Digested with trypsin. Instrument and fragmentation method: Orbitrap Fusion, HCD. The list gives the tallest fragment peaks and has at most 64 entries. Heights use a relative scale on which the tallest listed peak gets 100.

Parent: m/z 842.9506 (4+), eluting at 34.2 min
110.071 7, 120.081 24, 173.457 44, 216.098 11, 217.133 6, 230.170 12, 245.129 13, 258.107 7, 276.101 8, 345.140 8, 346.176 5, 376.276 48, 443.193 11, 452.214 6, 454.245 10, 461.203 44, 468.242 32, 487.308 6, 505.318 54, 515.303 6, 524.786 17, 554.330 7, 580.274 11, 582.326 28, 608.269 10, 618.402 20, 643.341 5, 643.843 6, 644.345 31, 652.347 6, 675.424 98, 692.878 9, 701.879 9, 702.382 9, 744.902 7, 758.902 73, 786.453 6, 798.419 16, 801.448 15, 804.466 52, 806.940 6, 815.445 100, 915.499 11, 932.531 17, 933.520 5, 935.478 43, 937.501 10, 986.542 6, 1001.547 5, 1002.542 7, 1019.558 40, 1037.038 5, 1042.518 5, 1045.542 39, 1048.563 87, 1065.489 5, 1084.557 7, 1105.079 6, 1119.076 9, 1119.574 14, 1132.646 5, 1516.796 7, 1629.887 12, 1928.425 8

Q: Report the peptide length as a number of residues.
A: Its length is 27 residues.

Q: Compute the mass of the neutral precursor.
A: 3367.773 Da, the result of (m/z minus 1.00728) times 4.

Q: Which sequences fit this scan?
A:
* (+229.16)-DGIEPGHIPGTVNIPFTDFLSQEGLEK(+229.16) (0.99)

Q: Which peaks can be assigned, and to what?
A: 815.45: b14++, 675.42: y4, 1048.56: b8, 758.90: b13++, 505.32: y2, 804.47: y5, 376.28: y1, 461.20: int(PFTD), 935.48: b7, 1019.56: y7, 1045.54: b18++, 468.24: b7++, 644.35: b4, 582.33: int(PGTVNI), 120.08: imm. F, 618.40: y3, 932.53: y6, 524.79: b8++, 798.42: b6, 1119.57: b19++ isotope, 245.13: int(PF), 230.17: intact tag, 1629.89: b14, 216.10: int(SQ), 915.50: y6-NH3, 608.27: int(PFTDF), 937.50: b16++, 702.38: b12++ isotope, 1119.08: b19++, 701.88: b12++, 692.88: b12-H2O++, 345.14: int(SQE), 1516.80: b13, 258.11: int(QE), 110.07: imm. H, 652.35: b11++, 515.30: b3, 487.31: a3, 786.45: y5-H2O, 643.84: b11-H2O++ isotope, 217.13: int(PF-CO), 643.34: b11-H2O++, 346.18: int(PFT), 1132.65: y8, 1001.55: y7-H2O, 1037.04: b18-NH3++